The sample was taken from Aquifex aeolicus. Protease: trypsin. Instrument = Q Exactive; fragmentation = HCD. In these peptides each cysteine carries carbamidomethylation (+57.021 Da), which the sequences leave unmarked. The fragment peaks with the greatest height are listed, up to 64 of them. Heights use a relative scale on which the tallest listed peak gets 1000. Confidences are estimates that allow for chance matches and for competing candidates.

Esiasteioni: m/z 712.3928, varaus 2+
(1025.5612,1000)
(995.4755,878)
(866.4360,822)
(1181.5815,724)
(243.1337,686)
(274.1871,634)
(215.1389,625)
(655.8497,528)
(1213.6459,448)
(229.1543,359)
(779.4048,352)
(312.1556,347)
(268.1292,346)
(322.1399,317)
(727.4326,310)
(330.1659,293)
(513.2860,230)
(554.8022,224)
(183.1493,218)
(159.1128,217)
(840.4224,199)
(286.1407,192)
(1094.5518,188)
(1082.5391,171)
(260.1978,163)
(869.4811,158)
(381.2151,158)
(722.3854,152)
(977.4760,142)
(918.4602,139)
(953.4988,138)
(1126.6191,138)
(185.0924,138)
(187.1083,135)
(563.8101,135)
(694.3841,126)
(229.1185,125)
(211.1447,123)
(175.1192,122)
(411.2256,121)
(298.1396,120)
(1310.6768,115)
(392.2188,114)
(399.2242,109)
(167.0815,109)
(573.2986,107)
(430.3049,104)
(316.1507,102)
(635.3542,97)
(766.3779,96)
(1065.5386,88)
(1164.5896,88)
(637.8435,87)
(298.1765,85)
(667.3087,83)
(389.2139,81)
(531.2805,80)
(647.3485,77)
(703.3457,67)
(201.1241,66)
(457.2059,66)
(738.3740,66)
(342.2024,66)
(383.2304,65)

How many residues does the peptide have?
The peptide has 14 residues.

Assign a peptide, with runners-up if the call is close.
IPSTPSNPAEAVLK
Confidence: 99%
Also possible: none found

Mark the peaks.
[(183.1493, "a2+"), (211.1447, "b2+"), (260.1978, "y2+"), (268.1292, "internal PST-H2O"), (286.1407, "internal PST"), (298.1396, "internal PAE"), (298.1765, "b3+"), (381.2151, "b4-H2O+"), (399.2242, "b4+"), (430.3049, "y4+"), (513.2860, "y10++"), (554.8022, "y11-H2O++"), (563.8101, "y11++"), (647.3485, "y13-NH3++"), (655.8497, "y13++"), (727.4326, "y7+"), (1025.5612, "y10+"), (1126.6191, "y11+"), (1164.5896, "b12+"), (1213.6459, "y12+")]
Likely interfering peptide: LESVESGSFVDVR (2+, m/z 712.36): y1+ 175.1192, b2+ 243.1337, y2+ 274.1871, b3+ 330.1659, y3+ 389.2139, y5+ 635.3542, y6+ 722.3854, y7+ 779.4048, y8+ 866.4360, y9+ 995.4755, y10+ 1094.5518, y11+ 1181.5815